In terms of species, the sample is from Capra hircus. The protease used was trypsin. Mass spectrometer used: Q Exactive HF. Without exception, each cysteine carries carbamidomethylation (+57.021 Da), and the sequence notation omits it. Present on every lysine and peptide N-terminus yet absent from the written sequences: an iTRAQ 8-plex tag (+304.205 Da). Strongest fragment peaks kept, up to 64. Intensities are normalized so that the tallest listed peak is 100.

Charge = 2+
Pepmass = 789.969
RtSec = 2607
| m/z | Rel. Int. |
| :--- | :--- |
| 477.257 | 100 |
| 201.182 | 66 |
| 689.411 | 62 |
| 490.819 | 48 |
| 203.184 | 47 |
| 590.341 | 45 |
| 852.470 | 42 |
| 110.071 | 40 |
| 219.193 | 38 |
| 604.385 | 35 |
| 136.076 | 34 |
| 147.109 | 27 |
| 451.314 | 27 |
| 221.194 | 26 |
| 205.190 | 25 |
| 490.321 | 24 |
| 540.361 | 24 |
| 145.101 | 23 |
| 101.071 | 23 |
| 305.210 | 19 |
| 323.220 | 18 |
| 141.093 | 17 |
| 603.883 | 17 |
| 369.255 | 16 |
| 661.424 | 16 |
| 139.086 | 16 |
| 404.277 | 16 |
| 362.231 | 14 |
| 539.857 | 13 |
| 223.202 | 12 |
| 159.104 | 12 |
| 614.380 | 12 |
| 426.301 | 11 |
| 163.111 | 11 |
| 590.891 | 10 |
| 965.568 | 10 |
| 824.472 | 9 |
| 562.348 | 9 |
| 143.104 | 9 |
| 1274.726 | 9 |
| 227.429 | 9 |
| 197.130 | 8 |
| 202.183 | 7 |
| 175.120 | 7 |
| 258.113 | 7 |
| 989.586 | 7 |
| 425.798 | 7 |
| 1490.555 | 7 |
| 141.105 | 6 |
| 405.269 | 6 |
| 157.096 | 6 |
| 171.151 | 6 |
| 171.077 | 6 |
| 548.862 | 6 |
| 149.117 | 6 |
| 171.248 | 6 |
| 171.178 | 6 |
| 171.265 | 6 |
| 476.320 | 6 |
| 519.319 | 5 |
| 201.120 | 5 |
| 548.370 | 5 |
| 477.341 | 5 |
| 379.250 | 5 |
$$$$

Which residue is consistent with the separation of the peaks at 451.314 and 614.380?
They sit 163.066 apart, and that matches tyrosine (Y) (residue mass 163.063).

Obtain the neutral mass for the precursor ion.
1577.923 Da, where the mass equals 2 times (m/z − 1.00728).

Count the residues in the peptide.
8 amino acid residues.

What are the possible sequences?
GDIVYIYK 0.99

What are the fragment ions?
451.314 -> y1 +K, 614.380 -> y2 +Y, 989.586 -> y5 +VYI, 362.231 -> b1 +G, 477.257 -> b2 +D, 590.341 -> b3 +I, 689.411 -> b4 +V, 852.470 -> b5 +Y, 562.348 -> a3, 824.472 -> a5, 136.076 -> imm Y, 305.210 -> intact tag